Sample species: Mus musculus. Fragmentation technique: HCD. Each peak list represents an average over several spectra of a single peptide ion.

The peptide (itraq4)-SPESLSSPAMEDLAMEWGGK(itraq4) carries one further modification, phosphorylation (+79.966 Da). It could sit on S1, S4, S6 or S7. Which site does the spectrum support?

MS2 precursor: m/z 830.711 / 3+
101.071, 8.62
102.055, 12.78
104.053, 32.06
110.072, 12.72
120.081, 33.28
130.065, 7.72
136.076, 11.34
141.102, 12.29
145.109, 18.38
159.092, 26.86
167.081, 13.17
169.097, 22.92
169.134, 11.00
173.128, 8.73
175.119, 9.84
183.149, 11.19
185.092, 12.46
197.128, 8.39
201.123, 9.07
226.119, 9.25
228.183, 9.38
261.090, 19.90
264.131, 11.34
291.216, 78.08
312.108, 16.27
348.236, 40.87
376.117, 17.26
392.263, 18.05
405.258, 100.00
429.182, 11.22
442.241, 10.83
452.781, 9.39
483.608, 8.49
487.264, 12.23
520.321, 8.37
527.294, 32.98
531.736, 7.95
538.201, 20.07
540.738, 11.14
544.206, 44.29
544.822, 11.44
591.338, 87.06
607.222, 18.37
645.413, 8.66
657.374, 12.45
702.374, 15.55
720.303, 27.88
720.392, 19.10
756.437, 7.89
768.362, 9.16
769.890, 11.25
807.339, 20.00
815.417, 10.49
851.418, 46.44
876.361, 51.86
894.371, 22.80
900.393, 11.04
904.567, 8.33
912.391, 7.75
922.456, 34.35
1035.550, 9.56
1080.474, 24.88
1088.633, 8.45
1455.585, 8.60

Modification at S1 explains b1 at 312.108 and b3 at 538.201; modification at S4 does not. Modification at S1 explains b1 at 312.108 and b3 at 538.201; modification at S6 does not. b1 at 312.108 and b3 at 538.201: consistent with S1, not with S7. The location is S1: (itraq4)-S(ph)PESLSSPAMEDLAMEWGGK(itraq4).

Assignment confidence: secure, 99%
Peak identities: 291.216: y1, 348.236: y2, 405.258: y3, 591.338: y4, 851.418: y6, 922.456: y7, 1035.550: y8, 312.108: b1, 538.201: b3, 912.391: b7, 1080.474: b9, 1455.585: b12, 702.374: y5-H2O, 607.222: b4-H2O, 720.303: b5-H2O, 807.339: b6-H2O, 894.371: b7-H2O, 141.102: int PA-CO, 167.081: int SP-H2O, 169.097: int PA, 173.128: int SL-CO, 185.092: int SP, 201.123: int SL, 261.090: int ME, 376.117: int MED, 429.182: int PAME, 544.206: int PAMED, 102.055: immonium E, 104.053: immonium M, 159.092: immonium W, 145.109: cleaved tag